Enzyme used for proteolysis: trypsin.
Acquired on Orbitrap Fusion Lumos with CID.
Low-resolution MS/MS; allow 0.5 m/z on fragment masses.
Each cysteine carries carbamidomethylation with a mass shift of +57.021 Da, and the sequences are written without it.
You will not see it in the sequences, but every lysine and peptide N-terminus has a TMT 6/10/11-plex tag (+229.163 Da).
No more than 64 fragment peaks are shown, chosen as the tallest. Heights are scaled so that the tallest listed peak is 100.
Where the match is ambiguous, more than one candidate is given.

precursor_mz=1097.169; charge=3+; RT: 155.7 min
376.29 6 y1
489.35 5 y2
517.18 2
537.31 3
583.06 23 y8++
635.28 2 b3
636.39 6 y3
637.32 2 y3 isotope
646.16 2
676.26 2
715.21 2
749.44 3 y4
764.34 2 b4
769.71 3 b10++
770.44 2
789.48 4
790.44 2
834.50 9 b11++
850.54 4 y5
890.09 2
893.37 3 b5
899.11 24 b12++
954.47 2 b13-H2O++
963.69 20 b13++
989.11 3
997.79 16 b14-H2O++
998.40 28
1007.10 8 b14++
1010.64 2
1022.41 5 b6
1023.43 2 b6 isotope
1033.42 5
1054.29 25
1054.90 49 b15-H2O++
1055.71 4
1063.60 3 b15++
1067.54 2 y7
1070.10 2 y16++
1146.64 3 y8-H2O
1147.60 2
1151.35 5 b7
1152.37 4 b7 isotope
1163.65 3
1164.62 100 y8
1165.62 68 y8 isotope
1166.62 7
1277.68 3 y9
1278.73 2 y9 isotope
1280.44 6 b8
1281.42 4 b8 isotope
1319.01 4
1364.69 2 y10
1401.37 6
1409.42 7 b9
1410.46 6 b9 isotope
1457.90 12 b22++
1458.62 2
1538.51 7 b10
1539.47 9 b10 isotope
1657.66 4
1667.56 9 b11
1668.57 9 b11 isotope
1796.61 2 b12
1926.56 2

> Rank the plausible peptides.
M[+15.9949]EEEEEEEEEEEESLPGCTLFIK (prob. 0.99)